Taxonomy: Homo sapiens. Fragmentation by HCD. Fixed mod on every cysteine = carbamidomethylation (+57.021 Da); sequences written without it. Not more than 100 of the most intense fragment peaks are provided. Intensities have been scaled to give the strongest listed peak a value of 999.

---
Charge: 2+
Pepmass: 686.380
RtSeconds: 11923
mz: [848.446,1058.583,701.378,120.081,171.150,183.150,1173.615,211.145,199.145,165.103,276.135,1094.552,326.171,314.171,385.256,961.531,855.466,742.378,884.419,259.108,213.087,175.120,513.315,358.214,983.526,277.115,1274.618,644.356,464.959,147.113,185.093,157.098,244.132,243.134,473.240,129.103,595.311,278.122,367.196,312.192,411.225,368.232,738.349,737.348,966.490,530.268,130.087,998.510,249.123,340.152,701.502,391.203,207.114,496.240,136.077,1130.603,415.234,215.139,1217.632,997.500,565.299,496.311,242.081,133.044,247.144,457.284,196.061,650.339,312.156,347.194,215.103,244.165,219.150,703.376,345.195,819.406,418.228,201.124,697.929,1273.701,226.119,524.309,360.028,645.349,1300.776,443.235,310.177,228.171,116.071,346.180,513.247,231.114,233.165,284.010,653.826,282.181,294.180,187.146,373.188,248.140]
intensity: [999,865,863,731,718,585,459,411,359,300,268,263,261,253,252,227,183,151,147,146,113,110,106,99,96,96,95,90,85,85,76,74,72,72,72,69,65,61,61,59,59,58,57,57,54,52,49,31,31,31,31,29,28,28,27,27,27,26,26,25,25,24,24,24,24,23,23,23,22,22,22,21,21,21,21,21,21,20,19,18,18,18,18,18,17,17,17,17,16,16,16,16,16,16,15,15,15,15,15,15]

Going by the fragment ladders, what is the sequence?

Precursor: m/z 686.380; charge: 2+; neutral mass: 1370.745 Da.

y ladder from the C-terminus, baseline water + proton = 19.018:
y1 175.120: +156.102 = R
y3 385.256: +210.136 = a mass that would fit L/I + P
y4 513.315: +128.059 = Q
y5 644.356: +131.041 = M
y6 701.378: +57.022 = G
y7 848.446: +147.068 = F
y8 961.531: +113.085 = L/I
y9 1058.583: +97.052 = P
y10 1173.615: +115.032 = D
Gap from the last y ion to MH+: 198.14 = maybe V + V

The b ladder begins at 1.007 (a proton) and is read from the N-terminus:
b2 199.145: +198.138 = maybe V + V
b3 314.171: +115.026 = D
b4 411.225: +97.054 = P
b5 524.309: +113.084 = L/I

Partial sequence: [gap 198.138]DPLFGMQ[gap 210.136]R. L is written for L/I.

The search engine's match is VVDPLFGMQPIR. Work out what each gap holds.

The gap of 198.138 is VV, calculated 198.137.
The gap of 210.136 is PI, calculated 210.137.
Calculated mass 1370.738 Da; observed 1370.745 Da.

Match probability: 0.99
Fragment ions: imm F 120.081 | a2+ 171.150 | y1+ 175.120 | internal-PL-CO 183.150 | internal-DP-CO 185.093 | b2+ 199.145 | internal-PL 211.145 | internal-DP 213.087 | internal-VD 215.103 | internal-QP 226.119 | internal-VDP 312.156 | b3+ 314.171 | internal-DPL 326.171 | internal-PLF 358.214 | y3-NH3+ 368.232 | y3+ 385.256 | b4+ 411.225 | internal-PLFG 415.234 | internal-DPLF 473.240 | a5+ 496.311 | y4+ 513.315 | b5+ 524.309 | y5+ 644.356 | y6+ 701.378 | y7+ 848.446 | y8+ 961.531 | y9+ 1058.583 | y10+ 1173.615